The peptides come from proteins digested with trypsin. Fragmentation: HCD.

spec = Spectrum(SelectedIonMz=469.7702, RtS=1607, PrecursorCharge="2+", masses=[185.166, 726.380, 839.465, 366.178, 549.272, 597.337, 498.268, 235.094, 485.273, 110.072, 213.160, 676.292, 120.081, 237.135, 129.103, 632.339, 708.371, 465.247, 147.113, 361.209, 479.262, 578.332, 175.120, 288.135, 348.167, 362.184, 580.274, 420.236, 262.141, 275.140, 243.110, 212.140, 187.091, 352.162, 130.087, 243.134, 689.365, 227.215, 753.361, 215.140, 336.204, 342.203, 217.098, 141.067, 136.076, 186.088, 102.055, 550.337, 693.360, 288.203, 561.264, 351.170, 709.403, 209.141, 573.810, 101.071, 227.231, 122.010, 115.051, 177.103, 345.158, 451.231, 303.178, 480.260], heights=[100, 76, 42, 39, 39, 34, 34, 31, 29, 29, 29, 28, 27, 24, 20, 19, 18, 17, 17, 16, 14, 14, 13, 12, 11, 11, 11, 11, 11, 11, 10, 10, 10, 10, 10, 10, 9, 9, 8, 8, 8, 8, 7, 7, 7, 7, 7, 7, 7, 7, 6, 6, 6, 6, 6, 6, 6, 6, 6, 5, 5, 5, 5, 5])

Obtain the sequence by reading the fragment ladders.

Precursor m/z 469.7702 at 2+ works out to 937.526 Da neutral mass.

y ions read from the C-terminal end; the starting point is water plus a proton (19.018):
y1 147.113: +128.095 = K
y2 262.141: +115.028 = D
y3 361.209: +99.068 = V
y4 498.268: +137.059 = H
y5 597.337: +99.069 = V
y6 726.380: +129.043 = E
y7 839.465: +113.085 = L/I
Step from the final y ion to the whole peptide (MH+): 99.07 = V

From a start of one proton (1.007), the b ions read from the N-terminal end:
b2 213.160: +212.153 = a gap that could be L/I + V
b3 342.203: +129.043 = E
b5 578.332: +236.129 = a gap that could be H + V
Gap between the last b ion and the whole peptide (MH+, less water): 342.19 = a gap that could be R + W

It matches VLEVHVDK, which is 937.523 Da by calculation. Telling L from I takes more than these masses.

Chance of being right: 99%
Peak labels: imm E at 102.055, imm H at 110.072, y1-H2O+ at 129.103, y1-NH3+ at 130.087, y1+ at 147.113, a2+ at 185.166, internal VH-CO at 209.141, b2+ at 213.160, internal LE-CO at 215.140, internal VH at 237.135, internal LE at 243.134, y2+ at 262.141, internal VHV at 336.204, b3+ at 342.203, internal EVH-H2O at 348.167, internal HVD at 352.162, y3+ at 361.209, internal EVH at 366.178, y7++ at 420.236, internal VHVD at 451.231, internal EVHV at 465.247, internal LEVH at 479.262, y4-H2O+ at 480.260, y4+ at 498.268, a5+ at 550.337, b5+ at 578.332, y5+ at 597.337, y6-H2O+ at 708.371, y6+ at 726.380, y7+ at 839.465